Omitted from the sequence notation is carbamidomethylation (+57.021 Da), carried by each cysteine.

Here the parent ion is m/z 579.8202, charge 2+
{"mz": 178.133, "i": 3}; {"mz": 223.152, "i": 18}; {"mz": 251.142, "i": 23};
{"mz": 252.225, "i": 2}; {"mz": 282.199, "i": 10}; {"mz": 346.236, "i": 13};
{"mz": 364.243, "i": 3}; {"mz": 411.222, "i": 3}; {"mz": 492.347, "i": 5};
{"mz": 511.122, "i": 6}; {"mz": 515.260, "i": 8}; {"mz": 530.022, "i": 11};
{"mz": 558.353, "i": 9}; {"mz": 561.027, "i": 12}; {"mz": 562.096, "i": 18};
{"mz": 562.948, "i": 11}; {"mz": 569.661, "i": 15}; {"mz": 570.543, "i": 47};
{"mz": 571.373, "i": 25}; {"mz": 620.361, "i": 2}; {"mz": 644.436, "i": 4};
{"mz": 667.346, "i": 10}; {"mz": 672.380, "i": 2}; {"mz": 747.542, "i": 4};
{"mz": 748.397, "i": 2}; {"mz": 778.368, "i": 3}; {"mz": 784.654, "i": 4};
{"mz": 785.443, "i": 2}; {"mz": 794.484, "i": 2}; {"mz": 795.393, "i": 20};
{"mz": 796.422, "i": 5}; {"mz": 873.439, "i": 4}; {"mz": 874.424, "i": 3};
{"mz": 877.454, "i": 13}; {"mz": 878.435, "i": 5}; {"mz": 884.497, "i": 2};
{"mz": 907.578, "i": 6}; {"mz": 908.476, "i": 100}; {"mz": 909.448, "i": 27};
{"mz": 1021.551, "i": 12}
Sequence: HILQQQETR(+6.02)
Confidence: 99%
Lower-ranked matches: nothing close
Modified residues: a heavy SILAC label on R9; Monoisotopic mass: 1157.6248 Da; Mass error: +0.9 ppm; Explained intensity: 47%; Cleavages seen: 7 of 8; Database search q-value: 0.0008; Protein: Probable helicase with zinc finger domain (HELZ, P42694); Protein's organism: Homo sapiens; Observed mass: 1157.626 Da
Identified fragments:
m/z 908.476: y7
m/z 251.142: b2
m/z 795.393: y6
m/z 223.152: a2
m/z 877.454: b7
m/z 346.236: b3-H2O
m/z 1021.551: y8
m/z 667.346: y5
m/z 364.243: b3
m/z 411.222: y3
m/z 778.368: y6-NH3
m/z 620.361: b5
m/z 748.397: b6

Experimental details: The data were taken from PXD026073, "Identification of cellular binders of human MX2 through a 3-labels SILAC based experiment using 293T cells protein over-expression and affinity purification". This sample is of Homo sapiens origin. The sample: strain: 293T; material: cell lysate; extract: streptavidin affinity purification. The digesting enzyme was trypsin. The spectra were recorded on LTQ Orbitrap Velos. The software merged each recognised isotope cluster into one peak at charge 1.